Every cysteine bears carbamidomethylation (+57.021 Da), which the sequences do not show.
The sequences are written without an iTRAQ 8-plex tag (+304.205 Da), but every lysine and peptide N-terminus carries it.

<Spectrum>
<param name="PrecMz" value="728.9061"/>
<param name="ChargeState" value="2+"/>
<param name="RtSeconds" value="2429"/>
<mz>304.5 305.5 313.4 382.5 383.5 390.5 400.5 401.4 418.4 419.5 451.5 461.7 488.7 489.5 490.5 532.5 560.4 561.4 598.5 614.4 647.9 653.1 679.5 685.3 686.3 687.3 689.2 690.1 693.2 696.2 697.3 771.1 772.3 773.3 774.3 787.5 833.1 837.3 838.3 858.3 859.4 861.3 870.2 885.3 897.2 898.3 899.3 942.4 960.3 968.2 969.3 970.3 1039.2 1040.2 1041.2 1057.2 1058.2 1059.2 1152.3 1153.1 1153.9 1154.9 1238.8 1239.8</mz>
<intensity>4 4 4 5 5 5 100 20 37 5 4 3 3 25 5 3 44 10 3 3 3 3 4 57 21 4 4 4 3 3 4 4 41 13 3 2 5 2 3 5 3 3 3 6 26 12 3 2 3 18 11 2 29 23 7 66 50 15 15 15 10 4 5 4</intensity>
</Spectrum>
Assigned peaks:
685.3 → y6
897.2 → y8
968.2 → y9
1039.2 → y10
418.4 → b1
489.5 → b2
560.4 → b3
772.3 → b5
942.4 → b7
400.5 → y7 2+ or y3
419.5 → b1 M+1
490.5 → b2 M+1
561.4 → b3 M+1
686.3 → y6 M+1
773.3 → b5 M+1
898.3 → y8 M+1
969.3 → y9 M+1
1040.2 → y10 M+1
Possible peptides:
#1 LAAPDLGDPQR (prob. 0.99)
PTMs: only the fixed ones
Protein match: PRA1 family protein (Praf2, A0A0G2JTX2)
Protein positions: 22-32
Neutral mass: 1455.798 Da

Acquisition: Material from Rattus rattus was analysed. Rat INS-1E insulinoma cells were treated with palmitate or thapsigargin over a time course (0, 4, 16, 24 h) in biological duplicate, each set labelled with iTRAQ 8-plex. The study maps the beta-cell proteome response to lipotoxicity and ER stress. Protein cleavage by trypsin. Which instrument and fragmentation? LTQ Orbitrap Velos and CID. Low-resolution MS/MS; allow 0.5 m/z on fragment masses.